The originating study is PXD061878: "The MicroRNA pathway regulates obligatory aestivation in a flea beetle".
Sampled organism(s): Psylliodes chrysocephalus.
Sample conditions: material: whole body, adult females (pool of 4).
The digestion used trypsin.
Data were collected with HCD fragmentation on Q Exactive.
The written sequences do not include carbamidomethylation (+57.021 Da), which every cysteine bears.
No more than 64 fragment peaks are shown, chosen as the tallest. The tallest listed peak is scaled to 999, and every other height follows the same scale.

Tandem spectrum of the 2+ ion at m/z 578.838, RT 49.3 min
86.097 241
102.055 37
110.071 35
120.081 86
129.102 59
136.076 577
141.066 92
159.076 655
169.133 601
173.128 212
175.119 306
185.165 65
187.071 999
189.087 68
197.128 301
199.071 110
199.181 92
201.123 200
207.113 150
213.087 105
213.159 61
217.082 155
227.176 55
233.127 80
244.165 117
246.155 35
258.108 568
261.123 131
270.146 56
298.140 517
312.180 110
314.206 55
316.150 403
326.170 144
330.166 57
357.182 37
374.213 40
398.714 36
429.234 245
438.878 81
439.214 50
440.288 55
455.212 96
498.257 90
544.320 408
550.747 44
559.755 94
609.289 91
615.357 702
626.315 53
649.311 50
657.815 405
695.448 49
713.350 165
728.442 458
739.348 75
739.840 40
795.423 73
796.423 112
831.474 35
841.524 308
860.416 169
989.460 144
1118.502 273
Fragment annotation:
175.12,y1 +R
246.16,y2 +A
374.21,y3 +Q
544.32,y5 +GL
615.36,y6 +A
728.44,y7 +I
841.52,y8 +L
217.08,b2 +DT
316.15,b3 +V
429.23,b4 +L
199.07,b2-H2O
298.14,b3-H2O
189.09,a2
314.21,internal TVL
86.10,Imm-L/I
Proposed peptide: DTVLIAGLQAR
Confidence in the match: near certain, 99%
Runners-up: nothing close
Mods: none; Bond coverage: 8 of 10; From protein: Dolichyl-diphosphooligosaccharide--protein glycosyltransferase 48 kDa subunit (PSYICH_LOCUS12072, A0A9P0D243); Location: 215-225; Organism: Psylliodes chrysocephalus; Measured neutral mass: 1155.661 Da
Likely also present: DAAYPVEEFSQWHR, charge 3, m/z 578.93; its peaks: b2 187.07, b3 258.11, y2 312.18, y3 498.26, y4 626.32, y5 713.35, y6 860.42, y7 989.46, y8 1118.50